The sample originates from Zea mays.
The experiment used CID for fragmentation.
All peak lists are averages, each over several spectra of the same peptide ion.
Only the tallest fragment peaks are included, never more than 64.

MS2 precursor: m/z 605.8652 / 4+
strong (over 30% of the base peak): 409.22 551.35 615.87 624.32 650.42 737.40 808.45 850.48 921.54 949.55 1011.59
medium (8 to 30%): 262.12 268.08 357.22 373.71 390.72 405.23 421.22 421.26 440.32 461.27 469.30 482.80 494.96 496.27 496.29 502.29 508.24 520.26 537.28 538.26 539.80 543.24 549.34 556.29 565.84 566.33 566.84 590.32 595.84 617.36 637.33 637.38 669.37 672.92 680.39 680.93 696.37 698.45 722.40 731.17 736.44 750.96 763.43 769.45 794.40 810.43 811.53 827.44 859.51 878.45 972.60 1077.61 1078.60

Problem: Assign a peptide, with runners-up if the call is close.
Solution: DKKPPELLPIVLQVLLSQPHR
Confidence: secure, 99%

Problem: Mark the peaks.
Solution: 409.22 is y3, 537.28 is y4, 624.32 is y5, 737.40 is y6, 850.48 is y7, 949.55 is y8, 1077.61 is y9, 595.84 is y10++, 566.33 is b5, 808.45 is b7, 921.54 is b8, 461.27 is b8++, 615.87 is b11++, 736.44 is b13++, 520.26 is y4-NH3, 551.35 is int. PIVLQ, 650.42 is int. PIVLQV, 1078.60 is y9 13C

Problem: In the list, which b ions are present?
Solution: b5, b7, b8, b11 and b13.